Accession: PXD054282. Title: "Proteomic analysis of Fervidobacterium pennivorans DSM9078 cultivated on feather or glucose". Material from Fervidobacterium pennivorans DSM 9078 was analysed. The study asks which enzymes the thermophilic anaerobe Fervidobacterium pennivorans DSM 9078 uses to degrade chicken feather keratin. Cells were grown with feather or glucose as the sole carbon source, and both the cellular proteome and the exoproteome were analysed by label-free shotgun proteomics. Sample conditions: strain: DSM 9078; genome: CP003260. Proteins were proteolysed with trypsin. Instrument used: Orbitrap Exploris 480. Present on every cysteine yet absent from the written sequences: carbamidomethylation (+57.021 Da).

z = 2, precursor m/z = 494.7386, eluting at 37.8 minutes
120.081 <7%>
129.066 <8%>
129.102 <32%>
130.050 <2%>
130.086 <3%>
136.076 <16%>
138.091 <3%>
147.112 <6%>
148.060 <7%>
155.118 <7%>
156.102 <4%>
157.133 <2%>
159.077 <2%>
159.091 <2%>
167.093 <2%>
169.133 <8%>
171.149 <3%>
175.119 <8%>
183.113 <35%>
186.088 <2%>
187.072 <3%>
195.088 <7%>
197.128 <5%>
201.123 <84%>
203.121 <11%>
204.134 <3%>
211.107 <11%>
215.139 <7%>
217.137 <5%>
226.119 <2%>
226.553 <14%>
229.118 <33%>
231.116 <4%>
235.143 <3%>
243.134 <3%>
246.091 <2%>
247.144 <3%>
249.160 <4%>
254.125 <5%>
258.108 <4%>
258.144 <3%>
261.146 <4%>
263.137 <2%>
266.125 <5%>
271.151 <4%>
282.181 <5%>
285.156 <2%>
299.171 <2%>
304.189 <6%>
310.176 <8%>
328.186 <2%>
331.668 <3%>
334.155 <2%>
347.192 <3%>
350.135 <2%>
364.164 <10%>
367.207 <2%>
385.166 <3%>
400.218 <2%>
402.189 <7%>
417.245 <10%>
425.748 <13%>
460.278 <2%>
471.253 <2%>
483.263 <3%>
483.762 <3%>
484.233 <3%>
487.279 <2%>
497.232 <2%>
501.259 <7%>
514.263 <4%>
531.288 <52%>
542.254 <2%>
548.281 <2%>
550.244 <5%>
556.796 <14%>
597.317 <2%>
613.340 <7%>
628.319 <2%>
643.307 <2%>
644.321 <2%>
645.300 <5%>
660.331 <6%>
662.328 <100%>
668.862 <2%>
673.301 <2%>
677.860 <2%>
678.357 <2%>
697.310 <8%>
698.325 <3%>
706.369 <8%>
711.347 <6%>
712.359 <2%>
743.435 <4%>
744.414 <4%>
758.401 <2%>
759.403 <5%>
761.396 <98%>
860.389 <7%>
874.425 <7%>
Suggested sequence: KYFWCGK [high, 90%]
Modifications: only the fixed ones
Error: -1.0 ppm
Intensity explained: 11%
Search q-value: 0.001
Source protein: NADPH-dependent FMN reductase (Ferpe_0622, H9UB58)
Position in protein: 45-51
Residues the ladder does not order: K1-Y2
Fragment assignments: 120.081: imm F, 129.102: y1-H2O, 130.086: y1-NH3, 136.076: imm Y, 147.112: y1, 159.091: imm W, 204.134: y2, 364.164: y3, 550.244: y4, 697.310: y5